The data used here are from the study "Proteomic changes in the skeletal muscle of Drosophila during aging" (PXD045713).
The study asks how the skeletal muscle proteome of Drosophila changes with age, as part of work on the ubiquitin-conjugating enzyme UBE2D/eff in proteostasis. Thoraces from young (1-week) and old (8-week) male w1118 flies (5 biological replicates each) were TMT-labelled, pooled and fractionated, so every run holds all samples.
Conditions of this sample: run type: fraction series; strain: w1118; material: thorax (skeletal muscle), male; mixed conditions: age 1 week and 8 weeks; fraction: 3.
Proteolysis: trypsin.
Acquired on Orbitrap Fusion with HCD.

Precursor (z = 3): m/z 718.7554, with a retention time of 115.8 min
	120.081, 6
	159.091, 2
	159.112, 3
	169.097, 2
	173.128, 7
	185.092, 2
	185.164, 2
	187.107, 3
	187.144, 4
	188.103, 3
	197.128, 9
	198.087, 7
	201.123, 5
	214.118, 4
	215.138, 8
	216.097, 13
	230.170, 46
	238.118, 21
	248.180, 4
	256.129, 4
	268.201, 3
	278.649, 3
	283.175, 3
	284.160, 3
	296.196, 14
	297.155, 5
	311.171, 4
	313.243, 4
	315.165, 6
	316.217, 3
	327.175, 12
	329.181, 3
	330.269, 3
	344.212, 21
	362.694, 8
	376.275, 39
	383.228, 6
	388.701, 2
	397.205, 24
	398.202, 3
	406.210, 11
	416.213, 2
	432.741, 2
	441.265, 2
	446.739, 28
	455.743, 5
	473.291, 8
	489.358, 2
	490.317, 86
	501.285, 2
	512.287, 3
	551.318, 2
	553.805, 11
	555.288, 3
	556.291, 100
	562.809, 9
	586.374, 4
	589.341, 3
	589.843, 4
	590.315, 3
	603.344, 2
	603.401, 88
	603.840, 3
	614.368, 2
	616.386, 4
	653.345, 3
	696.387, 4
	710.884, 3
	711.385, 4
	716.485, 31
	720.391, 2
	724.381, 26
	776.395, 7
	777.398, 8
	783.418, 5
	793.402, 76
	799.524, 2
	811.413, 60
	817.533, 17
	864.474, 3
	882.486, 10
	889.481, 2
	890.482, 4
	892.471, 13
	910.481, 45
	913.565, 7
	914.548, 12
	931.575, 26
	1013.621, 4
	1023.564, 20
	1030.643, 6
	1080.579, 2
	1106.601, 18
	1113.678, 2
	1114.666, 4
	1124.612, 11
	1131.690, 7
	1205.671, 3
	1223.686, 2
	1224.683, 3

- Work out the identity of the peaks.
  376.275  y1
490.317  y2
603.401  y3
716.485  y4
817.533  y5
931.575  y6
1030.643  y7
1131.690  y8
344.212  b1
441.265  b2
556.291  b3
653.345  b4
724.381  b5
811.413  b6
910.481  b7
1023.564  b8
1124.612  b9
1223.686  b10
473.291  y2-NH3
586.374  y3-NH3
799.524  y5-H2O
913.565  y6-H2O
914.548  y6-NH3
1013.621  y7-NH3
1113.678  y8-H2O
1114.666  y8-NH3
793.402  b6-H2O
892.471  b7-H2O
1106.601  b9-H2O
1205.671  b10-H2O
316.217  a1
696.387  a5
783.418  a6
882.486  a7
159.112  internal-SV-CO
169.097  internal-PA
173.128  internal-TV-CO
187.107  internal-SV
187.144  internal-LT-CO
188.103  internal-NT-CO
197.128  internal-LT-H2O
198.087  internal-NT-H2O
201.123  internal-TV
214.118  internal-VN
215.138  internal-LT
216.097  internal-NT
238.118  internal-PAS-H2O
256.129  internal-PAS
297.155  internal-TVN-H2O
311.171  internal-NTL-H2O
315.165  internal-TVN
329.181  internal-NTL
416.213  internal-TVNT
230.170  intact tag
1224.683  b10 isotope

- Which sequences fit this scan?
  * [TMT6plex]-NPDPASVLTVNTLLNK[TMT6plex] [0.99]

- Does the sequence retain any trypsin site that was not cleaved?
  Missed sites: 0.

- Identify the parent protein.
  Bifunctional glutamate/proline--tRNA ligase (GluProRS, P28668), residues 961 to 976 (shared; other genes: 1).

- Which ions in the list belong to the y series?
  y1, y2, y3, y4, y5, y6, y7 and y8.